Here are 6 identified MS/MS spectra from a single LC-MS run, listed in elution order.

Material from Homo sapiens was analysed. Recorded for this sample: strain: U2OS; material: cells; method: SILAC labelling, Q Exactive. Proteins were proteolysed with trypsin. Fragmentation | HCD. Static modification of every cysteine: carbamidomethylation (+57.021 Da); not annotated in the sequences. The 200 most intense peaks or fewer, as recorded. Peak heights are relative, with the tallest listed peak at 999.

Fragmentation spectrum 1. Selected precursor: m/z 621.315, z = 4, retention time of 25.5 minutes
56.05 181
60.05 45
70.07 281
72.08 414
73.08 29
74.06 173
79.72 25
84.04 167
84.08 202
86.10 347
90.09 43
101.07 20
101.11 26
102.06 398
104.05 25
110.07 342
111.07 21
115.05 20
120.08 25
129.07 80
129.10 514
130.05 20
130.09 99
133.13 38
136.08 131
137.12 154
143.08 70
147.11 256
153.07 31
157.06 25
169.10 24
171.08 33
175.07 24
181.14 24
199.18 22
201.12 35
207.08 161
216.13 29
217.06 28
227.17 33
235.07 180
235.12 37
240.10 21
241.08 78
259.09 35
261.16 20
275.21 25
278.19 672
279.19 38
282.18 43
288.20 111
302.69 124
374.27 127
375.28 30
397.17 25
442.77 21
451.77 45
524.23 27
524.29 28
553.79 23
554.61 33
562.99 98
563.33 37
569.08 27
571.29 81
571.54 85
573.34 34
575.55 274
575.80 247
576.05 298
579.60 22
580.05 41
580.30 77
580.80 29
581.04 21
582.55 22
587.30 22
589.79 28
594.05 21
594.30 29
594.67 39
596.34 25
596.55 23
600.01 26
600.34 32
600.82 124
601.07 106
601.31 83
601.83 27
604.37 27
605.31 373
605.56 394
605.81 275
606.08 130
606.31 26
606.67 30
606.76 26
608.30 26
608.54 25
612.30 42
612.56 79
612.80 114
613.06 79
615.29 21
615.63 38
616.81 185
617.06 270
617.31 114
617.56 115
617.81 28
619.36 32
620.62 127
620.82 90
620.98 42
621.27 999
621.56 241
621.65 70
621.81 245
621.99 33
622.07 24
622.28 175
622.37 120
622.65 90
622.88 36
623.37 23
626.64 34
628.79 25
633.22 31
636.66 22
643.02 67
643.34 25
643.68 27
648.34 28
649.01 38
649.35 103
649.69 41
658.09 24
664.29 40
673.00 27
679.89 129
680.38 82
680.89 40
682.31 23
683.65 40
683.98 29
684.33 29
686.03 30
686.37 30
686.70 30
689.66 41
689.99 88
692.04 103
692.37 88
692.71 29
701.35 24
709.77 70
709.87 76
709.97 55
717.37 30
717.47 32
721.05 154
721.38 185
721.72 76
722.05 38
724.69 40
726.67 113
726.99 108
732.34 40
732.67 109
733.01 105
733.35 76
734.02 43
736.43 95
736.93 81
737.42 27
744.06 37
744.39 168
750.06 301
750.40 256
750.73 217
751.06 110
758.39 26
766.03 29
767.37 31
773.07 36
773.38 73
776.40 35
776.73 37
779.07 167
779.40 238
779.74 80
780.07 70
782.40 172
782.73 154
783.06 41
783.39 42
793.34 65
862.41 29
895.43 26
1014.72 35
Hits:
1. M[Oxidation]SSSEEESKIDLLDRKEDVKK: confident
Species: Homo sapiens
Peaks accounted for: 60.05 -> immonium S, 72.08 -> immonium V, 73.08 -> immonium V iso1, 74.06 -> y1++, 84.04 -> immonium E-H2O, 84.08 -> immonium K-NH3, 86.10 -> immonium L/I, 101.11 -> immonium K, 102.06 -> immonium E, 104.05 -> immonium M, 129.10 -> y1-H2O, 130.09 -> y1-NH3, 147.11 -> y1, 171.08 -> b2-CH4SO, 207.08 -> a2, 217.06 -> b2-H2O, 235.07 -> b2, 275.21 -> y2, 374.27 -> y3, 375.28 -> y3 iso1, 442.77 -> y7-H2O++, 451.77 -> y7++, 562.99 -> y14+++, 563.33 -> y14+++ iso1, 579.60 -> b15+++, 600.34 -> y5-H2O, 601.31 -> y5-NH3, 605.31 -> precursor-CH4SO++++, 605.56 -> precursor-CH4SO++++ iso1, 605.81 -> precursor-CH4SO++++ iso2, 616.81 -> precursor-H2O++++, 617.06 -> precursor-NH3++++, 617.31 -> precursor-NH3++++ iso1, 617.56 -> precursor-NH3++++ iso2, 617.81 -> precursor-NH3++++ iso3, 649.01 -> y16+++, 679.89 -> y11++, 692.04 -> y17+++, 692.37 -> y17+++ iso1, 692.71 -> y17+++ iso2, 721.05 -> y18+++, 736.43 -> y12++, 750.06 -> y19+++, 750.40 -> y19+++ iso1, 750.73 -> y19+++ iso2, 751.06 -> y19+++ iso3, 779.07 -> y20+++, 779.40 -> y20+++ iso1, 779.74 -> y20+++ iso2, 780.07 -> y20+++ iso3

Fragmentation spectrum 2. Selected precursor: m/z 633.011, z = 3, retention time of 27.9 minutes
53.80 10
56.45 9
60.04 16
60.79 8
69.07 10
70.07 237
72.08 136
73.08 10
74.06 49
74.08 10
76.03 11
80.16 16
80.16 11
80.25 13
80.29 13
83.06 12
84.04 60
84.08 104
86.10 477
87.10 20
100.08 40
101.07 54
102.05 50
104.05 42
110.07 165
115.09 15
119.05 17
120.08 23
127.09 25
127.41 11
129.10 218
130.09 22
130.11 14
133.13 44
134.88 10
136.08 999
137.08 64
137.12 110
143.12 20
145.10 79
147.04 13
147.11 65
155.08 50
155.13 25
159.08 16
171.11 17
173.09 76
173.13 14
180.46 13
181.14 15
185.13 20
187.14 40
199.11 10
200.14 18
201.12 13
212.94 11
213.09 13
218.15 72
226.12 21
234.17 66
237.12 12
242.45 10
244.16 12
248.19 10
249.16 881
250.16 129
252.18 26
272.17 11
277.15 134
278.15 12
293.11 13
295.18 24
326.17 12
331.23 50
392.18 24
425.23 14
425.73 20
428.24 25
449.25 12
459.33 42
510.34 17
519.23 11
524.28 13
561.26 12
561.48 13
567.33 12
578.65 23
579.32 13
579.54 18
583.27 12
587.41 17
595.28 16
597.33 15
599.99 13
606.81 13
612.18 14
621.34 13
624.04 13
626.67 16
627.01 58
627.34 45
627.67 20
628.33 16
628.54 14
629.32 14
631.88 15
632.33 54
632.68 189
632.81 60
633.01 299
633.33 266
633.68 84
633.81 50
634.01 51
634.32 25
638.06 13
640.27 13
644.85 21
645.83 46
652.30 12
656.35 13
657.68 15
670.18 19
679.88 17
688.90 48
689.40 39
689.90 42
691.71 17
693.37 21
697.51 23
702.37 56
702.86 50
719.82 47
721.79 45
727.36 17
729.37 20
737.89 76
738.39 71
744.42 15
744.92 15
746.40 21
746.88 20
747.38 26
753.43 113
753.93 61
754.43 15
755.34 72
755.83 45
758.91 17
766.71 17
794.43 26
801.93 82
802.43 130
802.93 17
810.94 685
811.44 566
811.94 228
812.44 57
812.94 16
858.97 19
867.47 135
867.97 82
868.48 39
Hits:
1. YIDENQDRYIKKLAK: confident
Species: Homo sapiens
Peaks accounted for: 74.06 -> y1++, 84.04 -> immonium E-H2O, 84.08 -> immonium K-NH3, 86.10 -> immonium L/I, 87.10 -> immonium L/I iso1, 101.07 -> immonium Q, 102.05 -> immonium E, 129.10 -> y1-H2O, 130.09 -> y1-NH3, 130.11 -> y1-H2O iso1, 136.08 -> immonium Y, 137.08 -> immonium Y iso1, 147.11 -> y1, 185.13 -> LA internal, 200.14 -> y2-H2O, 201.12 -> y2-NH3, 218.15 -> y2, 249.16 -> a2, 250.16 -> a2 iso1, 277.15 -> b2, 278.15 -> b2 iso1, 331.23 -> y3, 392.18 -> b3, 459.33 -> y4, 510.34 -> y8++, 578.65 -> y14+++, 587.41 -> y5, 627.34 -> precursor-NH3+++, 627.67 -> precursor-NH3+++ iso1, 633.01 -> precursor+++, 688.90 -> y11++, 689.40 -> y11++ iso1, 689.90 -> y11++ iso2, 744.42 -> y12-H2O++, 744.92 -> y12-H2O++ iso1, 753.43 -> y12++, 753.93 -> y12++ iso1, 754.43 -> y12++ iso2, 801.93 -> y13-H2O++, 802.43 -> y13-NH3++, 802.93 -> y13-NH3++ iso1, 810.94 -> y13++, 811.44 -> y13++ iso1, 811.94 -> y13++ iso2, 812.44 -> y13++ iso3, 858.97 -> y14-NH3++, 867.47 -> y14++, 867.97 -> y14++ iso1, 868.48 -> y14++ iso2

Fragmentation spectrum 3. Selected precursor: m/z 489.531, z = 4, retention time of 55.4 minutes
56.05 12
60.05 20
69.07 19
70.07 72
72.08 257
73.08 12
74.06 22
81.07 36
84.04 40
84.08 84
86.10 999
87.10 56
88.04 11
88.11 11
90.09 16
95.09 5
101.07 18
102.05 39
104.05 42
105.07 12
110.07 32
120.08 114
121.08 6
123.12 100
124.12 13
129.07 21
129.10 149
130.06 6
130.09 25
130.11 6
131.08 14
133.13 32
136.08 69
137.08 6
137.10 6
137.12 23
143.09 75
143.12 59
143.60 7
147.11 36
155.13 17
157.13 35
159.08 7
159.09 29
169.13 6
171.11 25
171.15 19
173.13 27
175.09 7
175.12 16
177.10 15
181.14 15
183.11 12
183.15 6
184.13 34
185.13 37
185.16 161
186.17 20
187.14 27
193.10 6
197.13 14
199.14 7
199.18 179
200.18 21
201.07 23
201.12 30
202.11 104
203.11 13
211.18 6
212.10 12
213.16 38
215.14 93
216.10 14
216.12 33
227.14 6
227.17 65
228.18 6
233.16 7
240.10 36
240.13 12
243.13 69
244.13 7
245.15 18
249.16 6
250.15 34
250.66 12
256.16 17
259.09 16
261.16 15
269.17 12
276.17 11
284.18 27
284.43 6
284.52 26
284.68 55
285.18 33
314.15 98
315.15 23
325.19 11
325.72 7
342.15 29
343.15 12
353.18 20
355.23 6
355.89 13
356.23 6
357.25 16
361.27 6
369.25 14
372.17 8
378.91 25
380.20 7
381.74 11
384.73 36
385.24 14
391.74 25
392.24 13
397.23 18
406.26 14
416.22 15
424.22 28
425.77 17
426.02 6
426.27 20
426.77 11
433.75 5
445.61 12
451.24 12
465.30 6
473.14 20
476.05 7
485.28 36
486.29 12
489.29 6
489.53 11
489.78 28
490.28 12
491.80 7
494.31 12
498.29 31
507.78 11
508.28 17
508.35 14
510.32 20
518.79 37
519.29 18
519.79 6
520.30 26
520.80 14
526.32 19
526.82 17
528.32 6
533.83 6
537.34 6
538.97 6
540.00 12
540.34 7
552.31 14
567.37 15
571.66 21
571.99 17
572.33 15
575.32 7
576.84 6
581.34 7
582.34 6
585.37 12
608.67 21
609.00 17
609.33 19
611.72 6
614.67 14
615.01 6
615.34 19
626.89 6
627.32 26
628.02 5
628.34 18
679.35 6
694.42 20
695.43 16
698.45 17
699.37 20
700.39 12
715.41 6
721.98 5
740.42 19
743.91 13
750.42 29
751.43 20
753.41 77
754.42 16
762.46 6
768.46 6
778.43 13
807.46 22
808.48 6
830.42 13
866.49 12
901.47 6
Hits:
1. LEVKKETLLAMFKYNK: confident
Species: Homo sapiens
Peaks accounted for: 72.08 -> immonium V, 73.08 -> immonium V iso1, 74.06 -> y1++, 84.04 -> immonium E-H2O, 84.08 -> immonium K-NH3, 86.10 -> immonium L/I, 87.10 -> immonium L/I iso1, 102.05 -> immonium E, 104.05 -> immonium M, 120.08 -> immonium F, 121.08 -> immonium F iso1, 129.10 -> y1-H2O, 130.09 -> y1-NH3, 130.11 -> y1-H2O iso1, 131.08 -> y2++, 136.08 -> immonium Y, 137.08 -> immonium Y iso1, 147.11 -> y1, 157.13 -> LA-CO internal, 185.13 -> LA internal, 199.18 -> LL-CO internal, 200.18 -> LL-CO internal iso1, 215.14 -> a2, 227.14 -> b4-NH3++, 227.17 -> LL internal, 228.18 -> LL internal iso1, 243.13 -> b2, 244.13 -> b2 iso1, 261.16 -> y2, 276.17 -> FK internal, 424.22 -> y3, 451.24 -> y7++, 485.28 -> precursor-NH3++++, 489.53 -> precursor++++, 507.78 -> y8++, 552.31 -> y4, 571.66 -> y14+++, 571.99 -> y14+++ iso1, 572.33 -> y14+++ iso2, 614.67 -> y15+++, 679.35 -> y11++, 699.37 -> y5, 807.46 -> y13++, 830.42 -> y6, 901.47 -> y7

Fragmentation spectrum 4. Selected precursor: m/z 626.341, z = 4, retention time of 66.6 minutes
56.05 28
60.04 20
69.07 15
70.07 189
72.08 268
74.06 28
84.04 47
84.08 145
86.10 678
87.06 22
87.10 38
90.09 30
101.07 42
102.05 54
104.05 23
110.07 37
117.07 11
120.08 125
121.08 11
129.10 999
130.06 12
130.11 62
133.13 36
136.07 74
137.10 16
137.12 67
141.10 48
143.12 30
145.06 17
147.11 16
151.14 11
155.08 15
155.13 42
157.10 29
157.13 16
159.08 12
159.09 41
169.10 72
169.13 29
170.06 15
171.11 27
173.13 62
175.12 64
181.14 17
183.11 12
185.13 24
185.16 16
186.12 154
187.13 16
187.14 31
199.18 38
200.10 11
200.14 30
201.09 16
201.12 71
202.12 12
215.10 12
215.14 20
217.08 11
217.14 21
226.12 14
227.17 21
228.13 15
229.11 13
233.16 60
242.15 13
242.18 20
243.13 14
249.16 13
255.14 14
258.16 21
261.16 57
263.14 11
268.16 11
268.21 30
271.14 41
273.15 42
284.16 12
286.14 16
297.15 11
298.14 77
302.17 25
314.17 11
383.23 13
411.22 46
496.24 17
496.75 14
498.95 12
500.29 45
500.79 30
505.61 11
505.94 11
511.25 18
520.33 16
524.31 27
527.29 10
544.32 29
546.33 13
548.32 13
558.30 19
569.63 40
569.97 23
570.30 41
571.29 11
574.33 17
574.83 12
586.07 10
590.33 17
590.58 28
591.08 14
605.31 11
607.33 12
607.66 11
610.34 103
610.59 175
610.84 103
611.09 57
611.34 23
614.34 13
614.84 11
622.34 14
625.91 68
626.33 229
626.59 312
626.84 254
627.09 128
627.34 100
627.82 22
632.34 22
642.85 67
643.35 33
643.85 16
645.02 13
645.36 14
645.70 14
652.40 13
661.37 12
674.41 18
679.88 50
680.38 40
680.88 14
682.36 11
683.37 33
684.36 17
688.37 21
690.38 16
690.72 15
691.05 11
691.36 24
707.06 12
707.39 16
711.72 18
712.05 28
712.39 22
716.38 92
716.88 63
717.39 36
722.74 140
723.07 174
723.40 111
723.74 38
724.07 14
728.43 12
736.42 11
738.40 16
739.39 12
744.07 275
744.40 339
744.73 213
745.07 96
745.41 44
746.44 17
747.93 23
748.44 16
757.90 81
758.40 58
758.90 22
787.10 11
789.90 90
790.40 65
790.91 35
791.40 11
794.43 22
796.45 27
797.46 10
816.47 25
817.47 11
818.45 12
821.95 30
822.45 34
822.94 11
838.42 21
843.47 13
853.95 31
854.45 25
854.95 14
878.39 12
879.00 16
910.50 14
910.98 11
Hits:
1. SGKPAELLKM[Oxidation]FGIDRDAIAQAVR: confident
Species: Homo sapiens
Peaks accounted for: 60.04 -> a1, 70.07 -> immonium P, 72.08 -> immonium V, 84.04 -> immonium E-H2O, 84.08 -> immonium K-NH3, 86.10 -> immonium L/I, 87.10 -> immonium L/I iso1, 101.07 -> immonium Q, 102.05 -> immonium E, 104.05 -> immonium M, 117.07 -> a2, 120.08 -> immonium F, 121.08 -> immonium F iso1, 145.06 -> b2, 175.12 -> y1, 255.14 -> b3-H2O, 271.14 -> AQA internal, 273.15 -> b3, 286.14 -> GID internal, 298.14 -> PAE internal, 314.17 -> AEL internal, 411.22 -> PAEL internal, 500.29 -> y9++, 500.79 -> y9++ iso1, 527.29 -> y5-NH3, 544.32 -> y5, 558.30 -> y20++++, 569.63 -> y15+++, 569.97 -> y15+++ iso1, 590.33 -> y21++++, 590.58 -> y21++++ iso1, 607.33 -> y16+++, 607.66 -> y16+++ iso1, 610.34 -> precursor-CH4SO++++, 610.59 -> precursor-CH4SO++++ iso1, 610.84 -> precursor-CH4SO++++ iso2, 611.09 -> precursor-CH4SO++++ iso3, 614.34 -> y11++, 614.84 -> y11++ iso1, 626.33 -> precursor++++, 626.59 -> precursor++++ iso1, 626.84 -> precursor++++ iso2, 627.09 -> precursor++++ iso3, 642.85 -> y12++, 643.35 -> y12++ iso1, 643.85 -> y12++ iso2, 645.02 -> y17+++, 645.36 -> y17+++ iso1, 645.70 -> y17+++ iso2, 652.40 -> PAELLK internal, 683.37 -> b7, 711.72 -> y19+++, 712.05 -> y19+++ iso1, 712.39 -> y19+++ iso2, 716.38 -> y13++, 716.88 -> y13++ iso1, 717.39 -> y13++ iso2, 728.43 -> y7, 744.07 -> y20+++, 744.40 -> y20+++ iso1, 744.73 -> y20+++ iso2, 745.07 -> y20+++ iso3, 757.90 -> y14-CH4SO++, 758.40 -> y14-CH4SO++ iso1, 758.90 -> y14-CH4SO++ iso2, 789.90 -> y14++, 790.40 -> y14++ iso1, 790.91 -> y14++ iso2, 791.40 -> y14++ iso3, 796.45 -> b8, 797.46 -> b8 iso1, 821.95 -> y15-CH4SO++, 822.45 -> y15-CH4SO++ iso1, 843.47 -> y8, 853.95 -> y15++, 854.45 -> y15++ iso1, 854.95 -> y15++ iso2, 910.50 -> y16++

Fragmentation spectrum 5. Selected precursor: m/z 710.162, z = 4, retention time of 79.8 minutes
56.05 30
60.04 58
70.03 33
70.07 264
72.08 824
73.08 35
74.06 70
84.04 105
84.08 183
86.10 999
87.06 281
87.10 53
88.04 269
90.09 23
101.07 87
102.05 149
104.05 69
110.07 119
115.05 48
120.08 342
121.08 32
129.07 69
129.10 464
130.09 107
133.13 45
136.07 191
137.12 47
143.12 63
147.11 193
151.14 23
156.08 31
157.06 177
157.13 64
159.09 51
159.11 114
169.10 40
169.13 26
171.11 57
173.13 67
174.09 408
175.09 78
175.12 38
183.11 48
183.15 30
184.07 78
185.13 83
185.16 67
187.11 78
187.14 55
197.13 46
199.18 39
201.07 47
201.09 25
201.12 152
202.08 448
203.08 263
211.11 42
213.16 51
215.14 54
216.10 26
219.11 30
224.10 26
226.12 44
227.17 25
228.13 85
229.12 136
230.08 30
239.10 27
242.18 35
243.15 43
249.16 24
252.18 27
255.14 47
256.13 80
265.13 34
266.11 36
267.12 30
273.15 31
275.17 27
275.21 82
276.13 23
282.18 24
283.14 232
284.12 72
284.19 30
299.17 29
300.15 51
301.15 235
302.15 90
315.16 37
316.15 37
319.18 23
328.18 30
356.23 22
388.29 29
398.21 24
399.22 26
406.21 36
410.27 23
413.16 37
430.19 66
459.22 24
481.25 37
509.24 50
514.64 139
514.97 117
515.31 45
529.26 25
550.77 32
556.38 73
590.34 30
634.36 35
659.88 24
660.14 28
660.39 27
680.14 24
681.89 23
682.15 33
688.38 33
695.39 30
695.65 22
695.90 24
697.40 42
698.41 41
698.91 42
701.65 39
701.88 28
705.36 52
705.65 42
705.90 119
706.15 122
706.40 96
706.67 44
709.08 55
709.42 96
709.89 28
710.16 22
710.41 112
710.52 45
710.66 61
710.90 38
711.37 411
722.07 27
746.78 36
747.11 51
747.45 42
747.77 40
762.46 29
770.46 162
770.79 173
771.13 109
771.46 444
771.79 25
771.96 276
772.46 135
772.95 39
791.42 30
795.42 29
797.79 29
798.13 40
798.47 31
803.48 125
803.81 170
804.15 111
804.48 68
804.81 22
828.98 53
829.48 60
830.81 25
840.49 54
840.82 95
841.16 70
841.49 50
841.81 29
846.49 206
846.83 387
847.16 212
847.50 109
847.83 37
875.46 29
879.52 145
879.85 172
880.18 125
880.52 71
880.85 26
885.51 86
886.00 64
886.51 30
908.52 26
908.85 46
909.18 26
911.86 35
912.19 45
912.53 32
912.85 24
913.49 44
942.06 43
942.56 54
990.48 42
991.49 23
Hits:
1. NSVEVALNKLLDPIREKFNTPALKK: confident
Species: Homo sapiens
Peaks accounted for: 60.04 -> immonium S, 70.07 -> immonium P, 72.08 -> immonium V, 73.08 -> immonium V iso1, 74.06 -> y1++, 84.04 -> immonium E-H2O, 84.08 -> immonium K-NH3, 86.10 -> immonium L/I, 87.06 -> a1, 87.10 -> immonium L/I iso1, 88.04 -> immonium D, 102.05 -> immonium E, 120.08 -> immonium F, 121.08 -> immonium F iso1, 129.10 -> y1-H2O, 130.09 -> y1-NH3, 143.12 -> VA-CO internal, 147.11 -> y1, 157.13 -> AL-CO internal, 159.11 -> SV-CO internal, 169.10 -> PA internal, 171.11 -> VA internal, 174.09 -> a2, 175.09 -> a2 iso1, 184.07 -> b2-H2O, 185.13 -> AL internal, 187.11 -> SV internal, 199.18 -> LL-CO internal, 201.12 -> VE-CO internal, 202.08 -> b2, 211.11 -> VE-H2O internal, 216.10 -> NT internal, 227.17 -> LL internal, 228.13 -> LN internal, 229.12 -> VE internal, 242.18 -> KL internal, 243.15 -> NK internal, 273.15 -> a3, 275.21 -> y2, 282.18 -> PAL internal, 283.14 -> b3-H2O, 284.12 -> b3-NH3, 299.17 -> ALN internal, 300.15 -> EVA internal, 301.15 -> b3, 302.15 -> b3 iso1, 316.15 -> SVE internal, 328.18 -> VEV internal, 356.23 -> LNK internal, 388.29 -> y3, 399.22 -> VEVA internal, 410.27 -> PALK internal, 413.16 -> b4-NH3, 430.19 -> b4, 514.64 -> y13+++, 514.97 -> y13+++ iso1, 515.31 -> y13+++ iso2, 529.26 -> b5, 556.38 -> y5, 688.38 -> b13-H2O++, 705.65 -> precursor-H2O++++, 705.90 -> precursor-NH3++++, 706.15 -> precursor-NH3++++ iso1, 706.40 -> precursor-NH3++++ iso2, 746.78 -> y19+++, 747.11 -> y19+++ iso1, 747.45 -> y19+++ iso2, 762.46 -> y13-H2O++, 770.46 -> y20+++, 770.79 -> y20+++ iso1, 771.13 -> y20+++ iso2, 771.46 -> y7, 772.46 -> y7 iso1, 803.48 -> y21+++, 803.81 -> y21+++ iso1, 804.15 -> y21+++ iso2, 804.48 -> y21+++ iso3, 828.98 -> y14++, 829.48 -> y14++ iso1, 846.49 -> y22+++, 846.83 -> y22+++ iso1, 847.16 -> y22+++ iso2, 847.50 -> y22+++ iso3, 879.52 -> y23+++, 879.85 -> y23+++ iso1, 880.18 -> y23+++ iso2, 880.52 -> y23+++ iso3, 885.51 -> y15++, 886.00 -> y15++ iso1, 886.51 -> y15++ iso2, 908.52 -> y24+++, 908.85 -> y24+++ iso1, 909.18 -> y24+++ iso2, 942.06 -> y16++, 942.56 -> y16++ iso1

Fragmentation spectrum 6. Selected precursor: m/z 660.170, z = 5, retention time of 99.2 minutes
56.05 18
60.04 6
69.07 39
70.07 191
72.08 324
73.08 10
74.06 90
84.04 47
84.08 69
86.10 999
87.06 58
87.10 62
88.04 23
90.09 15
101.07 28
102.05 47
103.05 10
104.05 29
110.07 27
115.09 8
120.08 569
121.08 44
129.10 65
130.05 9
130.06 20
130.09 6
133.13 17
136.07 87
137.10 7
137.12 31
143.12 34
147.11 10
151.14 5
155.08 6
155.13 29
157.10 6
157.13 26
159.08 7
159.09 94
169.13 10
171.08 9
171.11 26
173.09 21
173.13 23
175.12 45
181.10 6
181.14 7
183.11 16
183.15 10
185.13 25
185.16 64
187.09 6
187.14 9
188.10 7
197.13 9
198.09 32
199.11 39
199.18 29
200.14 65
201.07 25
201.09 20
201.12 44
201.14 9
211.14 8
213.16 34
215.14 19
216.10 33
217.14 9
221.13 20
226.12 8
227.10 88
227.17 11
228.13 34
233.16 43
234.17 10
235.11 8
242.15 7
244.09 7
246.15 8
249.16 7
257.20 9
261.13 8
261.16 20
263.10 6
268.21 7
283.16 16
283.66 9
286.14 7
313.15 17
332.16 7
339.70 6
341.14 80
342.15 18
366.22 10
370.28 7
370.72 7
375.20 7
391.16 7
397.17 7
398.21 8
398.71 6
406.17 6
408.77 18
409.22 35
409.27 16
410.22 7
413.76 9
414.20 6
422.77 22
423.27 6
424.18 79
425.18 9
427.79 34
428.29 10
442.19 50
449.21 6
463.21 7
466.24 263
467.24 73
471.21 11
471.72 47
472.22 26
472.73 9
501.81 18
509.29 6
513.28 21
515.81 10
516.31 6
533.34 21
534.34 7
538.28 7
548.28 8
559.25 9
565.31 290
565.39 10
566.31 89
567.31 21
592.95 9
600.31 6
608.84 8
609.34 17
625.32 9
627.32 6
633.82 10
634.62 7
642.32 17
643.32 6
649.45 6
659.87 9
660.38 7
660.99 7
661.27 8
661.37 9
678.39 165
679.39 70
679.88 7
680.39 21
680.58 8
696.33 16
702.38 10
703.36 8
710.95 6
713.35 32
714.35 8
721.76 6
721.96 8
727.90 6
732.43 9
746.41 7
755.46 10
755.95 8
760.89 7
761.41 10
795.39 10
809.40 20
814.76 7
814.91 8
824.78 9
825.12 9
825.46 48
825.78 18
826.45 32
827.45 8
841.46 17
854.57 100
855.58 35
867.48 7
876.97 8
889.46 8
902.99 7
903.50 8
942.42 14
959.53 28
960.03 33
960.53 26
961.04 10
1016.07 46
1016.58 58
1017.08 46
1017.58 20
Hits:
1. KKIYPTIWWLFRDGLLPENTFIVGYAR: confident
Species: Homo sapiens
Peaks accounted for: 70.07 -> immonium P, 72.08 -> immonium V, 73.08 -> immonium V iso1, 74.06 -> immonium T, 84.04 -> immonium E-H2O, 84.08 -> immonium K-NH3, 86.10 -> immonium L/I, 87.06 -> immonium N, 87.10 -> immonium L/I iso1, 88.04 -> immonium D, 102.05 -> immonium E, 120.08 -> immonium F, 121.08 -> immonium F iso1, 129.10 -> b2++, 136.07 -> immonium Y, 143.12 -> GL-CO internal, 157.10 -> VG internal, 159.09 -> immonium W, 171.11 -> GL internal, 175.12 -> y1, 181.10 -> PT-H2O internal, 183.15 -> LP-CO internal, 185.16 -> IV-CO internal, 187.14 -> TI-CO internal, 188.10 -> NT-CO internal, 197.13 -> TI-H2O internal, 198.09 -> NT-H2O internal, 199.11 -> PT internal, 199.18 -> LL-CO internal, 211.14 -> LP internal, 213.16 -> IV internal, 215.14 -> TI internal, 216.10 -> NT internal, 227.10 -> PE internal, 227.17 -> LL internal, 233.16 -> LF-CO internal, 234.17 -> LF-CO internal iso1, 235.11 -> YA internal, 244.09 -> EN internal, 246.15 -> y2, 257.20 -> b2, 261.16 -> LF internal, 283.16 -> y5++, 283.66 -> y5++ iso1, 286.14 -> DGL internal, 339.70 -> y6++, 341.14 -> PEN internal, 342.15 -> PEN internal iso1, 366.22 -> b6++, 370.28 -> b3, 409.22 -> y3, 410.22 -> y3 iso1, 413.76 -> b7-H2O++, 422.77 -> b7++, 423.27 -> b7++ iso1, 442.19 -> PENT internal, 449.21 -> y4-NH3, 466.24 -> y4, 467.24 -> y4 iso1, 515.81 -> b8++, 533.34 -> b4, 534.34 -> b4 iso1, 548.28 -> y5-NH3, 565.31 -> y5, 566.31 -> y5 iso1, 567.31 -> y5 iso2, 608.84 -> b9++, 625.32 -> y11-NH3++, 633.82 -> y11++, 678.39 -> y6, 679.39 -> y6 iso1, 824.78 -> b20+++, 825.12 -> b20+++ iso1, 825.46 -> y7, 902.99 -> b14++, 903.50 -> b14++ iso1, 959.53 -> b15++, 960.03 -> b15++ iso1, 960.53 -> b15++ iso2, 1016.07 -> b16++, 1016.58 -> b16++ iso1, 1017.08 -> b16++ iso2, 1017.58 -> b16++ iso3